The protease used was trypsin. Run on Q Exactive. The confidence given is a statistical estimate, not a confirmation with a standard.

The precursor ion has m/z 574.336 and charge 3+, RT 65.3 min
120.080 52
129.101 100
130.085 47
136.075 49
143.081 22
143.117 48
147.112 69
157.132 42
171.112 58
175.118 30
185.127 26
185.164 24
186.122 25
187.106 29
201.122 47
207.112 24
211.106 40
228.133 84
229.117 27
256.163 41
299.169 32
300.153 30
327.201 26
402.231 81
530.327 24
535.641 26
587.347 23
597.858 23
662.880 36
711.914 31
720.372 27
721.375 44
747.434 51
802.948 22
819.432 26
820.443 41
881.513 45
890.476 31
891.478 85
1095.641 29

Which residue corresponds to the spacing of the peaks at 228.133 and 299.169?
That is a gap of 71.036, so it matches alanine (A) (residue mass 71.037).

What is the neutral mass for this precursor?
Multiplying (m/z − 1.00728) by 3 gives a neutral mass of 1719.986 Da.

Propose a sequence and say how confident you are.
VQAVEVTITHLKPGTK
Estimated probability: 99%

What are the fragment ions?
mz,ion
147.112,y1
402.231,y4
530.327,y5
881.513,y8
1095.641,y10
597.858,y11++
711.914,y13++
747.434,y14++
228.133,b2
299.169,b3
129.101,y1-H2O
130.085,y1-NH3
802.948,y15-NH3++
211.106,b2-NH3
300.153,int AVE
Likely interfering peptide: AAIAVLEETTK [z=2] - b2 143.081, b3 256.163, b4 327.201, y6 720.372, y8 890.476